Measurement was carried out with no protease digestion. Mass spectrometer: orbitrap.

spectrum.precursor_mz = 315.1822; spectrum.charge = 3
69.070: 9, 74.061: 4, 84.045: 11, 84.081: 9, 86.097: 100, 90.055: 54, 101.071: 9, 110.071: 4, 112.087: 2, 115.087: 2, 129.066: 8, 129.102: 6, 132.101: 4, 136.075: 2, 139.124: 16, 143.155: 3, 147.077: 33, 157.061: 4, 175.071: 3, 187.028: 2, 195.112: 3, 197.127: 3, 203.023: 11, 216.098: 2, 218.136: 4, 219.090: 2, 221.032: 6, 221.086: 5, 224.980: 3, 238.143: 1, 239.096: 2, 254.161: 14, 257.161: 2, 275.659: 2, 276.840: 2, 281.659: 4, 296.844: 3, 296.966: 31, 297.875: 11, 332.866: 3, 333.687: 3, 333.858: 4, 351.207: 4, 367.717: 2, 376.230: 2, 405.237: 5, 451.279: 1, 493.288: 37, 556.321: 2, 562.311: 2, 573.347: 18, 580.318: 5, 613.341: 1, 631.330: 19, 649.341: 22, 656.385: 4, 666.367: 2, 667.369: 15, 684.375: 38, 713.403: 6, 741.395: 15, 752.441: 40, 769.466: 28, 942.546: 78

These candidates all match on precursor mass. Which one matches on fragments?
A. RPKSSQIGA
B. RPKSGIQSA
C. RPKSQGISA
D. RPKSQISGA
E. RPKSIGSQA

Answer: A, RPKSSQIGA.

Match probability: 99%
Ion assignments: 84.045 = imm Q-NH3, 84.081 = imm K-NH3, 86.097 = imm L/I, 90.055 = y(1), 101.071 = imm Q, 112.087 = imm R-NH3, 129.066 = y(2)-H2O, 147.077 = y(2), 254.161 = b(2), 333.687 = b(6)-H2O²⁺, 451.279 = b(4)-H2O, 556.321 = b(5), 656.385 = a(6), 666.367 = b(6)-H2O, 684.375 = b(6)